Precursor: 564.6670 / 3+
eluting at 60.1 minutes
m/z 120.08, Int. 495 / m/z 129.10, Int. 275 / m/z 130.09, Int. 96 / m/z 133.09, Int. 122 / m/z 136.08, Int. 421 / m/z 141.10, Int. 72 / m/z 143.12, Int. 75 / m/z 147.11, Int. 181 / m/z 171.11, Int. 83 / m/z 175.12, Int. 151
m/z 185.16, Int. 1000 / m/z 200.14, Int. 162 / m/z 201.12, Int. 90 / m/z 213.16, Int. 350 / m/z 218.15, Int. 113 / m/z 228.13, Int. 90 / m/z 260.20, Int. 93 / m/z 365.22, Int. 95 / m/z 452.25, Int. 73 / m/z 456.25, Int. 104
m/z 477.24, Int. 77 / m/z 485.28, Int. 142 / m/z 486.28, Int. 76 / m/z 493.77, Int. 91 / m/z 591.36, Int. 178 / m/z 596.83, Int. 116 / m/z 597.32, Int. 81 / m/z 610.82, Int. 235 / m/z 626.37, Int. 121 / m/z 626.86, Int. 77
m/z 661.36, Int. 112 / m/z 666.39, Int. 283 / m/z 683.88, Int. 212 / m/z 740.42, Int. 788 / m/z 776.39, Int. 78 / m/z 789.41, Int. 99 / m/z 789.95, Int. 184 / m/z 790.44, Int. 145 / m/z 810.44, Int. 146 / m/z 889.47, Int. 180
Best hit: LVIDVIRYEPPHIK
Match confidence: high
Alternative assignments: nothing close
PTMs: none; Elemental formula: C80H130N20O20; Bond coverage: 6 of 13; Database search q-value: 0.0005
Ions assigned:
| m/z | ion |
|---|---|
| 147.11 | y1 +K |
| 260.20 | y2 +I |
| 591.36 | y5 +PPH |
| 683.88 | y11^2+ |
| 456.25 | y11^3+ |
| 740.42 | y12^2+ +I |
| 789.95 | y13^2+ +V |
| 213.16 | b2 +LV |
| 129.10 | y1-H2O |
| 130.09 | y1-NH3 |
| 185.16 | a2 |
| 136.08 | imm Y |

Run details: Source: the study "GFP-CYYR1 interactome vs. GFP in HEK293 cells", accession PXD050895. The analysed material came from Homo sapiens. Sample details: strain: HEK293; material: cell lysate; extract: GFP-Trap affinity pull-down. Peptides were produced with trypsin as the protease. Instrument and fragmentation method: Q Exactive HF-X, HCD.